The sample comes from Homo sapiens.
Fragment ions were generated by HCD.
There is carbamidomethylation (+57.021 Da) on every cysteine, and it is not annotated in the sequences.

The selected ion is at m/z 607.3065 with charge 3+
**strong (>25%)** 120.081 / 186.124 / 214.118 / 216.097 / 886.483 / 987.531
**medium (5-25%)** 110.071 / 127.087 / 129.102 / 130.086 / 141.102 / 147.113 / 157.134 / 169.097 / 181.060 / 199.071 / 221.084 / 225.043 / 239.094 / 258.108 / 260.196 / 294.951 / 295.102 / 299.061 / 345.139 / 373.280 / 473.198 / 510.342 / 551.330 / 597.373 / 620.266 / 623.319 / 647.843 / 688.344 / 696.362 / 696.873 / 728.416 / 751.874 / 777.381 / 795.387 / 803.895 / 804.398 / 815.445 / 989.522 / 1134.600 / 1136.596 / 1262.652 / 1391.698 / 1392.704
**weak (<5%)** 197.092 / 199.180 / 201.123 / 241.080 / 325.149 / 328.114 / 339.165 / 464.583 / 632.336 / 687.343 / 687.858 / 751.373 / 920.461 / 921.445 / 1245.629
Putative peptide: NVSQEQFTASMSHLLK
Conf.: 0.99
Modified residues: none | Elemental formula: C78H126N22O26S | Calculated mass: 1818.8934 Da | Error: +2.3 ppm | Intensity explained: 65% | Bond coverage: 13 of 15 | Protein's organism: Homo sapiens
Identified fragments:
m/z 147.11: y1 +K
m/z 260.20: y2 +L
m/z 373.28: y3 +L
m/z 510.34: y4 +H
m/z 597.37: y5 +S
m/z 728.42: y6 +M
m/z 815.45: y7 +S
m/z 886.48: y8 +A
m/z 987.53: y9 +T
m/z 1134.60: y10 +F
m/z 1262.65: y11 +Q
m/z 1391.70: y12 +E
m/z 803.90: y14^2+ +SQ
m/z 214.12: b2 +NV
m/z 129.10: y1-H2O
m/z 130.09: y1-NH3
m/z 1245.63: y11-NH3
m/z 623.32: y11-NH3^2+
m/z 687.34: y12-H2O^2+
m/z 751.37: y13-H2O^2+
m/z 751.87: y13-NH3^2+
m/z 795.39: y14-NH3^2+
m/z 197.09: b2-NH3
m/z 186.12: a2
m/z 216.10: int. SQ
m/z 258.11: int. QE
m/z 345.14: int. SQE
m/z 473.20: int. SQEQ
m/z 110.07: H immonium
m/z 120.08: F immonium
m/z 804.40: y14^2+ M+1
m/z 1392.70: y12 M+1